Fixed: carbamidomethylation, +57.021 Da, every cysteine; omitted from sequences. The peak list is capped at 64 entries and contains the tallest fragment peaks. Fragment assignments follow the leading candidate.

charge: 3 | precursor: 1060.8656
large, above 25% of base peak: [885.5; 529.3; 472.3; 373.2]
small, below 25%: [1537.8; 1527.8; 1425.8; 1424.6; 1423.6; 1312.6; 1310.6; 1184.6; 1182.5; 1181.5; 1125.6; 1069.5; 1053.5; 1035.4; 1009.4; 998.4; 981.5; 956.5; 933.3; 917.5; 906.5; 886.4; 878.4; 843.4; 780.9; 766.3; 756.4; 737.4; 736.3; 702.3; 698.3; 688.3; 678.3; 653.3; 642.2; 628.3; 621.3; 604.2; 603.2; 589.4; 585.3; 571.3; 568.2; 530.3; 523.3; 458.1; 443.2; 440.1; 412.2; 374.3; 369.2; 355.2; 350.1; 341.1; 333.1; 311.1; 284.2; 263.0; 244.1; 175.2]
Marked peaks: 175.2 [y_1], 373.2 [y_3], 472.3 [y_4], 529.3 [y_5], 628.3 [y_6], 756.4 [y_7], 885.5 [y_8], 443.2 [y_8(2+)], 998.4 [y_9], 1069.5 [y_10], 1184.6 [y_11], 1312.6 [y_12], 1425.8 [y_13], 244.1 [b_3], 621.3 [b_6], 678.3 [b_7], 1009.4 [b_10], 878.4 [b_17(2+)], 355.2 [y_3-H2O], 341.1 [b_4-H2O], 603.2 [b_6-H2O], 374.3 [y_3 13C], 530.3 [y_5 13C], 886.4 [y_8 13C]
Putative peptide: ATADYVGM(ox)IATVM(ox)NAITLQDALEQVGVPTR, near certain, 98%
Chemical formula: C136H226N36O47S2
Monoisotopic mass: 3179.5843 Da
Intensity explained: 49%
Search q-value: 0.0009
Taxon: Trichodesmium erythraeum

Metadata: Taxon: Trichodesmium erythraeum IMS101. Sample details: strain: IMS101. Digestion enzyme: trypsin. The mass spectrometer used for acquisition was Orbitrap Fusion. Fragment tolerance: 0.5 m/z.